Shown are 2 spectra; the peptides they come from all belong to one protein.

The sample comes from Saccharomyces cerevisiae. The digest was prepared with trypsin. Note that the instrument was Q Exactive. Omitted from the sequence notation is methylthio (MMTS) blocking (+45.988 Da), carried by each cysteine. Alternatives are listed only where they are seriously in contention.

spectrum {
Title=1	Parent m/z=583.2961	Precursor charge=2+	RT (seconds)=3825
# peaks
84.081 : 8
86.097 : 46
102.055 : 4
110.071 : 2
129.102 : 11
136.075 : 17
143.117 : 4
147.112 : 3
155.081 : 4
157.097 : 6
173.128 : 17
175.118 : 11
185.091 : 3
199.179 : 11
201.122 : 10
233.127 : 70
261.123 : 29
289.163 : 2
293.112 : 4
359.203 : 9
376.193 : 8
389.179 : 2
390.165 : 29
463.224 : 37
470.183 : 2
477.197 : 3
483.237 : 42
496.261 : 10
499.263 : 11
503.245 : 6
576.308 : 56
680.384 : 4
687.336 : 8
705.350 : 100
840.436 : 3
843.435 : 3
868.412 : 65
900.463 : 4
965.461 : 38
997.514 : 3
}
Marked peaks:
ion	m/z
y6	705.350
int PY-CO	233.127
y7	868.412
y5	576.308
immonium L/I	86.097
y8^2	483.237
y8	965.461
y4	463.224
int PY	261.123
int PYE	390.165
immonium Y	136.075
a2	173.128
y1	175.118
b2	201.122
y3	376.193
y6-H2O	687.336
int SP-CO	157.097
int PYEI	503.245
int YE	293.112
immonium E	102.055
int SP	185.091
int SPYE	477.197
y2	289.163
Putative peptide: LSPYEISSNR
Chance of being right: 99%
Close rivals: none

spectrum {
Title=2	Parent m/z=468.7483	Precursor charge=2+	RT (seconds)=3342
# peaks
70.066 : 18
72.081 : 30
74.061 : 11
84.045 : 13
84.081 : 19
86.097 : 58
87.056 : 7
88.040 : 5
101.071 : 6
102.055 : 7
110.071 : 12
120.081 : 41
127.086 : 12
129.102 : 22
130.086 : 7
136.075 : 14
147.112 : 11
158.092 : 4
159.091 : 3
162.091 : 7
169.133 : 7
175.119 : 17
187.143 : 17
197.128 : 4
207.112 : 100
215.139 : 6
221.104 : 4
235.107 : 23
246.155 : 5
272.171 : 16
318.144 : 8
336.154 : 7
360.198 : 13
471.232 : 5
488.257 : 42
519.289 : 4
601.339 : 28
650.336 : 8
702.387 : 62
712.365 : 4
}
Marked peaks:
ion	m/z
a2	207.112
y6	702.387
immonium L/I	86.097
y4	488.257
immonium F	120.081
y5	601.339
b2	235.107
y1	175.119
int TL-CO	187.143
immonium Q-NH3	84.045
y3	360.198
immonium T	74.061
b3-H2O	318.144
b3	336.154
immonium N	87.056
immonium Q	101.071
int TL	215.139
y4-NH3	471.232
y2	246.155
y1-NH3	158.092
int TL-H2O	197.128
Putative peptide: SFTLQNAR
Chance of being right: 99%
Close rivals: none

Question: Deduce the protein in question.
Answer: PH domain-containing protein YHR131C (YHR131C, P38835).

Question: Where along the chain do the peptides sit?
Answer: LSPYEISSNR (143-152), SFTLQNAR (252-259).

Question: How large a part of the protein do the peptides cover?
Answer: Of 850 residues, they cover 18 (2%).